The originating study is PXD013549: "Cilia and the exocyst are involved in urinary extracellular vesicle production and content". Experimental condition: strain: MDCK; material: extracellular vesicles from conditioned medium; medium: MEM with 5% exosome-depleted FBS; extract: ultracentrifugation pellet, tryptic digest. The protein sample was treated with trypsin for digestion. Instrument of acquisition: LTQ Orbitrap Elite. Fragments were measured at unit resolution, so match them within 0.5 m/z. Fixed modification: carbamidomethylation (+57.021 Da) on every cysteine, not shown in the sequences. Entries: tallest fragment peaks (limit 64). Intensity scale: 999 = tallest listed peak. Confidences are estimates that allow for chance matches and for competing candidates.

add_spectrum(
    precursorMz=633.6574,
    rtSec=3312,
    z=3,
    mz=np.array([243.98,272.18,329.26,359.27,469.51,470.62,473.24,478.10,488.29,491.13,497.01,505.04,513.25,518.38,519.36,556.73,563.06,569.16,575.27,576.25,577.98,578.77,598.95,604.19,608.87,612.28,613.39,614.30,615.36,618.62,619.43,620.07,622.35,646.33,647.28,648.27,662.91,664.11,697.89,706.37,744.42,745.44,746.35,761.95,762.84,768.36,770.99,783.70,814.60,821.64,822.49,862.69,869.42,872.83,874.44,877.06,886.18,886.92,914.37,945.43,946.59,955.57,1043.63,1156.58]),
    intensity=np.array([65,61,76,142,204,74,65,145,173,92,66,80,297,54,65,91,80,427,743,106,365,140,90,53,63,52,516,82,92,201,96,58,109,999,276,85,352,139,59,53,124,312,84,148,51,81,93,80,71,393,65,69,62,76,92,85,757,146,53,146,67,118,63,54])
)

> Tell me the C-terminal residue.
Residue: arginine (R).

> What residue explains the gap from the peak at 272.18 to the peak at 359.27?
Difference 87.09, in line with serine (S) (residue mass 87.03).

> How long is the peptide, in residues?
Residue count: 17.

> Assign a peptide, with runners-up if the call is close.
KENSREPLAEVASESPR, 0.99

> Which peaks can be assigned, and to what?
  272.18 y2
  359.27 y3
  488.29 y4
  575.27 y5
  646.33 y6
  745.44 y7
  874.44 y8
  945.43 y9
  473.24 y9^2+
  821.64 y15^2+
  886.18 y16^2+
  615.36 b5
  744.42 b6
  478.10 b8^2+
  513.25 b9^2+
  577.98 b10^2+
  662.91 b12^2+
  706.37 b13^2+
  770.99 b14^2+
  814.60 b15^2+
  877.06 y16-H2O^2+
  761.95 b14-H2O^2+
  576.25 y5 M+1
  647.28 y6 M+1
  746.35 y7 M+1
  946.59 y9 M+1

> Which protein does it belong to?
Na(+)/H(+) exchange regulatory cofactor NHE-RF (NHERF1, A0A8P0SA85), residues 273 to 289 (shared; other genes: 1).

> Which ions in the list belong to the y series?
y2, y3, y4, y5, y6, y7, y8, y9, y15 and y16.